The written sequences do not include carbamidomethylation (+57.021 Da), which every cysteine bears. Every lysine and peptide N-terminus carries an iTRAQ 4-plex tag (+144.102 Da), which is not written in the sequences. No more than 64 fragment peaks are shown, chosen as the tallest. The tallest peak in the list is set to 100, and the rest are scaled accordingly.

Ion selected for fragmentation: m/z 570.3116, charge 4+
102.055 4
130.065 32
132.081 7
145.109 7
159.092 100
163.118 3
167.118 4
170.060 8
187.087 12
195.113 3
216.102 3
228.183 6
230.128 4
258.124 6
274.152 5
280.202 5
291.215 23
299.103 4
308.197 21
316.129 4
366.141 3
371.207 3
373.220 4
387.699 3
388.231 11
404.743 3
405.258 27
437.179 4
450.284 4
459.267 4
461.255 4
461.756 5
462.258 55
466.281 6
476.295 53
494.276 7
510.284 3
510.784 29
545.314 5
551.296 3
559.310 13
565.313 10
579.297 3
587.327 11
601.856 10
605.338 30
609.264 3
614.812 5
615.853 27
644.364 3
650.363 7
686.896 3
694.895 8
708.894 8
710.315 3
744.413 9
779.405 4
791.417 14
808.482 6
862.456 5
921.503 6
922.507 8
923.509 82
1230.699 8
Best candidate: EVYKDPPLWAWEANK
Match probability: 0.99
Runners-up: n/a
Modifications: only the fixed ones; Molecular formula: C100[13C]9H160N23[15N]3O27; Monoisotopic mass: 2277.2159 Da; Mass error: +0.6 ppm; Share of listed intensity explained: 78%; Cleavages seen: 13 of 14; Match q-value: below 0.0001; Protein: Sperm microtubule inner protein 6 (SPMIP6, Q2MH31); Position in protein: 27-41; Neutral mass: 2277.217 Da; Order not shown by the fragments: Y3-K4
Identified fragments: 102.055: imm E; 145.109: intact tag; 159.092: imm W; 167.118: PP-CO internal; 195.113: PP internal; 230.128: WA-CO internal; 258.124: WA internal; 274.152: b1; 291.215: y1; 308.197: PPL internal; 316.129: WE internal; 371.207: LWA internal; 373.220: b2; 387.699: y5-NH3^2; 388.231: y2-NH3; 404.743: b4^2; 405.258: y2; 459.267: y3-NH3; 462.258: b5^2; 476.295: y3; 494.276: PPLW internal; 510.784: b6^2; 551.296: YKD internal; 559.310: b7^2; 565.313: PPLWA internal; 587.327: y4-H2O; 605.338: y4; 615.853: b8^2; 650.363: VYKD internal; 708.894: b9^2; 744.413: b10^2; 791.417: y5; 808.482: b4; 862.456: y6; 923.509: b5; 1230.699: b8

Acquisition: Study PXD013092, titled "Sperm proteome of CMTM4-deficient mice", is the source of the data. Taxonomy: Mus musculus. Recorded for this sample: material: sperm; itraq mix: Cmtm4 knockout and wild type. The digestion used trypsin. Tandem mass spectra were obtained on Q Exactive.